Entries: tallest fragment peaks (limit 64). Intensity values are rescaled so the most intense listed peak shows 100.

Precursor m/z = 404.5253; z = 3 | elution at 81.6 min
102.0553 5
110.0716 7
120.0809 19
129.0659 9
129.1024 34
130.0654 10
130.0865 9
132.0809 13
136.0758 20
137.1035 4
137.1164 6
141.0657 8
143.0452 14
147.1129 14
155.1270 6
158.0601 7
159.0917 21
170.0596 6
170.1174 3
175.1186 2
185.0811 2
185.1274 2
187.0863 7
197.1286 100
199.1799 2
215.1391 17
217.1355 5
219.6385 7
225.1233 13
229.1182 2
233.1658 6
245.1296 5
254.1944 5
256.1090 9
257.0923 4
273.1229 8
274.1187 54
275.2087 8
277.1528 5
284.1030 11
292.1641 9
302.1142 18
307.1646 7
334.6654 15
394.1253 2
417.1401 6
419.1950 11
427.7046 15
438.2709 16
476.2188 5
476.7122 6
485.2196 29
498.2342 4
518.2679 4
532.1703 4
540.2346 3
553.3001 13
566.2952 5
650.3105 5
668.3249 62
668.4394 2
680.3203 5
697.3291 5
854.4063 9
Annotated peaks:
147.1129,y1 +K
275.2087,y2 +K
438.2709,y3 +Y
219.6385,y3 2+
553.3001,y4 +D
277.1528,y4 2+
668.3249,y5 +D
334.6654,y5 2+
854.4063,y6 +W
427.7046,y6 2+
485.2196,y7 2+ +N[+0.9840]
129.1024,y1-H2O
130.0865,y1-NH3
650.3105,y5-H2O
419.1950,y6-NH3 2+
476.2188,y7-H2O 2+
476.7122,y7-NH3 2+
225.1233,b2-H2O
102.0553,a1
215.1391,a2
229.1182,int. LN[+0.9840]
274.1187,int. N[+0.9840]W-CO
292.1641,int. YK
302.1142,int. N[+0.9840]W
394.1253,int. DDY
417.1401,int. N[+0.9840]WD
532.1703,int. N[+0.9840]WDD
136.0758,imm(Y)
159.0917,imm(W)
Top candidate: ELN[+0.9840]WDDYKK
Match confidence: 99%
Formula: C55H78N12O19; Matched intensity: 58%; Cleavages seen: 7 of 8; Protein match: Glycerol-3-phosphate dehydrogenase, mitochondrial (GPD2, P43304); Protein's organism: Homo sapiens

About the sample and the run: Biological source: Homo sapiens. Sample conditions: material: prostate tissue, FFPE radical prostatectomy; extract: whole cell protein extract, FASP digest; method: super-SILAC spike-in, SAX fractionation, Q Exactive. For digestion, trypsin was used. Method used for fragmentation: HCD.